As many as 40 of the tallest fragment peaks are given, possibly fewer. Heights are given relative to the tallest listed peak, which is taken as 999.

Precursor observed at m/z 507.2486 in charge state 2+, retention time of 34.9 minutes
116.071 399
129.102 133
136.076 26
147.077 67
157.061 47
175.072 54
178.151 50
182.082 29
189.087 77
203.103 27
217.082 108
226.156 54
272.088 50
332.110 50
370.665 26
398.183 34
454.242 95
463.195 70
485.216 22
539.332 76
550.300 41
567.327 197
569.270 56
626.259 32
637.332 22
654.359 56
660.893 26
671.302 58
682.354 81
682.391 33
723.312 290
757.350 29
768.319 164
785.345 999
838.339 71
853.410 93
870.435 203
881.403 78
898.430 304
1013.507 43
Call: SEDPKNNIP
Match probability: 98%
Runners-up: none
Modifications: none
Chemical formula: C42H68N12O17
Calculated monoisotopic mass: 1012.4825 Da
Precursor mass error: +0.1 ppm
Share of listed intensity explained: 65%
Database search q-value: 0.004
Protein: Host cell factor 1 (HCFC1, P51610)
Measured neutral mass: 1012.483 Da
Order not shown by the fragments: S1-E2, P4-N6
Annotated peaks:
116.071 399 y1
129.102 133 unassigned
136.076 26 unassigned
147.077 67 unassigned
157.061 47 unassigned
175.072 54 unassigned
178.151 50 unassigned
182.082 29 unassigned
189.087 77 a2
203.103 27 unassigned
217.082 108 b2
226.156 54 internal-PK
272.088 50 unassigned
332.110 50 b3
370.665 26 unassigned
398.183 34 unassigned
454.242 95 internal-PKNN
463.195 70 unassigned
485.216 22 unassigned
539.332 76 unassigned
550.300 41 unassigned
567.327 197 internal-PKNNI
569.270 56 unassigned
626.259 32 unassigned
637.332 22 unassigned
654.359 56 unassigned
660.893 26 unassigned
671.302 58 b6
682.354 81 unassigned
682.391 33 y6
723.312 290 unassigned
757.350 29 a7
768.319 164 b7-NH3
785.345 999 b7
838.339 71 unassigned
853.410 93 unassigned
870.435 203 a8
881.403 78 b8-NH3
898.430 304 b8
1013.507 43 unassigned
Probable co-eluting peptide: SSDPYHSGY, 2+, precursor 506.70. Ions: b2 (175.072); y1 (182.082); y4 (463.195); y5 (626.259); y6 (723.312); y7 (838.339)

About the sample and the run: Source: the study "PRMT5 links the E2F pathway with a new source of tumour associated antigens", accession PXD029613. The sample originates from Homo sapiens. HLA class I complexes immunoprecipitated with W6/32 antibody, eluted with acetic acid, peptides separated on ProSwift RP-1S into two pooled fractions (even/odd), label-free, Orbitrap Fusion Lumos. Recorded for this sample: strain: HCT116; material: colon cancer cells. Take into account that no protease digestion was applied to these peptides. Source instrument: Orbitrap Fusion Lumos.